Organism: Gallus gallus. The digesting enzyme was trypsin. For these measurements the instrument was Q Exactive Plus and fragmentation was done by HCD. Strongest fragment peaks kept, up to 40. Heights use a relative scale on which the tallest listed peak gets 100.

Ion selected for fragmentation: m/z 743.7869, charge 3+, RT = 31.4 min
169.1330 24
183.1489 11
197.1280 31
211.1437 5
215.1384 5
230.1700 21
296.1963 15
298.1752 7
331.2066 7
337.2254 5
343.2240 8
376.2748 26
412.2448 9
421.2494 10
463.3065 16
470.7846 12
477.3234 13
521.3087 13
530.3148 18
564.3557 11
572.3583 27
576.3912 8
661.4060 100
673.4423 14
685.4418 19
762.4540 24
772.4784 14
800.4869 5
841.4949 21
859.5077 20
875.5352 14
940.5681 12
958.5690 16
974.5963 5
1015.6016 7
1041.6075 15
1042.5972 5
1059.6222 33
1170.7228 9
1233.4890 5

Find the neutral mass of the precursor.
2228.339 Da. Working: subtract the proton mass 1.00728 from the m/z, then multiply by 3.

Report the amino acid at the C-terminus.
K (lysine).

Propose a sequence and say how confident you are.
#1 [+229.1629]-SVGVLSSVTPVVLTPSTK[+229.1629] [near certain]

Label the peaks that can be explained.
y1 (376.2748), y2 (477.3234), y3 (564.3557), y4 (661.4060), y4^2+ (331.2066), y5 (762.4540), y6 (875.5352), y7 (974.5963), y9 (1170.7228), b4 (572.3583), b5 (685.4418), b6 (772.4784), b7 (859.5077), b8 (958.5690), b9 (1059.6222), b7-H2O (841.4949), b8-H2O (940.5681), b9-H2O (1041.6075), internal PV-CO (169.1330), internal PV (197.1280), internal LT (215.1384), internal PVV (296.1963), internal VTP (298.1752), whole tag (230.1700)

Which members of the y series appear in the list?
y1, y2, y3, y4, y5, y6, y7 and y9.